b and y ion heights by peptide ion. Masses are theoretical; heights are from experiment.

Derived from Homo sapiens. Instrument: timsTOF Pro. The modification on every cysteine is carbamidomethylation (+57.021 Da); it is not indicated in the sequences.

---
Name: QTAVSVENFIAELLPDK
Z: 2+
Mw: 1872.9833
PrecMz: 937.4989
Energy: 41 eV
mz_values: [472.277, 400.219, 230.114, 785.440, 359.193, 1402.721, 586.320, 976.473, 487.251, 715.362, 714.403, 898.524, 585.361, 1288.678, 1089.557, 1045.593, 1289.637, 1387.747, 301.151, 1160.595, 1159.636, 1573.847, 1474.779]
intensity_values: [100, 87, 83, 81, 78, 73, 72, 60, 57, 56, 54, 52, 49, 48, 42, 40, 40, 39, 37, 35, 25, 14, 7]
annotation: ["y4", "b4", "b2", "y7", "y3", "b13", "b6", "b9", "b5", "b7", "y6", "y8", "y5", "y11", "b10", "y9", "b12", "y12", "b3", "b11", "y10", "y14", "y13"]

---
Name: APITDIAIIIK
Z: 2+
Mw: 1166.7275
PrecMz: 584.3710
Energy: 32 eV
mz_values: [795.461, 557.402, 670.486, 886.561, 383.229, 282.181, 611.340, 999.645, 373.281, 498.256, 785.513, 486.365]
intensity_values: [100, 97, 95, 75, 63, 60, 57, 54, 53, 49, 48, 45]
annotation: ["b8", "y5", "y6", "y8", "b4", "b3", "b6", "y9", "y3", "b5", "y7", "y4"]

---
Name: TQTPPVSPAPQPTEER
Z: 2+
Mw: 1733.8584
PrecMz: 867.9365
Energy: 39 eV
mz_values: [433.204, 230.114, 879.457, 976.510, 1111.538, 331.161, 927.453, 428.214, 856.416, 1307.659, 525.267, 631.305, 1024.506, 304.162, 624.335, 711.367, 1404.712]
intensity_values: [100, 69, 68, 66, 61, 59, 54, 49, 45, 43, 39, 36, 32, 32, 31, 25, 24]
annotation: ["y3", "b2", "b9", "b10", "y10", "b3", "y8", "b4", "y7", "y12", "b5", "y5", "y9", "y2", "b6", "b7", "y13"]